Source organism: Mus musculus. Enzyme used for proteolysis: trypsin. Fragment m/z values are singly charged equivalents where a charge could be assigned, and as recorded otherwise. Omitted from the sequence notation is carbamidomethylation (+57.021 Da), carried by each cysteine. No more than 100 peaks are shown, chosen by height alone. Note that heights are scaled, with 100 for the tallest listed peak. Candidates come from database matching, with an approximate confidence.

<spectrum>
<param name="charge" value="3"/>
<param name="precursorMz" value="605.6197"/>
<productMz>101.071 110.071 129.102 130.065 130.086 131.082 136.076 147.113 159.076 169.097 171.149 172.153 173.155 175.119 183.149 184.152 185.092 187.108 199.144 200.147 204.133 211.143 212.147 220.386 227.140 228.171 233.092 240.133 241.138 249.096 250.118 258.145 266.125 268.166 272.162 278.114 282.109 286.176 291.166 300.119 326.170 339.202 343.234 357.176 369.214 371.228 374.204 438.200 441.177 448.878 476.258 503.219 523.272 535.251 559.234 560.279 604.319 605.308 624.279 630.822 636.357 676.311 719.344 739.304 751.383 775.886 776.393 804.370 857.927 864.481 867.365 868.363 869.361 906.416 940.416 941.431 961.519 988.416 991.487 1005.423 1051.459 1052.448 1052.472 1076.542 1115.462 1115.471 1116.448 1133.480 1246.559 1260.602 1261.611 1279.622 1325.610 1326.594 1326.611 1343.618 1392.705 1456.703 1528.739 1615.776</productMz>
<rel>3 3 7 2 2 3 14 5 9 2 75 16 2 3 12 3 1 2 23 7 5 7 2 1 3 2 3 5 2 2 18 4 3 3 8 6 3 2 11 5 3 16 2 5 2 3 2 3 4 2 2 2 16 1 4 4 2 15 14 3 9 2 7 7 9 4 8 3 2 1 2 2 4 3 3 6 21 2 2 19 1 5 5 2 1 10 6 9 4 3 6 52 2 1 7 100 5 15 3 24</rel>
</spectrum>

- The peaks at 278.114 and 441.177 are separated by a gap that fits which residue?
  They sit 163.063 apart, and that matches tyrosine (Y) (residue mass 163.063).

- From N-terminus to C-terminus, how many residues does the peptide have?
  The peptide is 15 residues long.

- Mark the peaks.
  110.071 imm(H); 136.076 imm(Y); 175.119 y1; 250.118 a2; 278.114 b2; 441.177 b3; 523.272 y4; 630.822 y11++; 636.357 y5; 739.304 b6; 751.383 y6; 961.519 y8; 1076.542 y9

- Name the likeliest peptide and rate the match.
  NYYNPSDPIDIPNHR
Match probability: 99%
Could also be: none close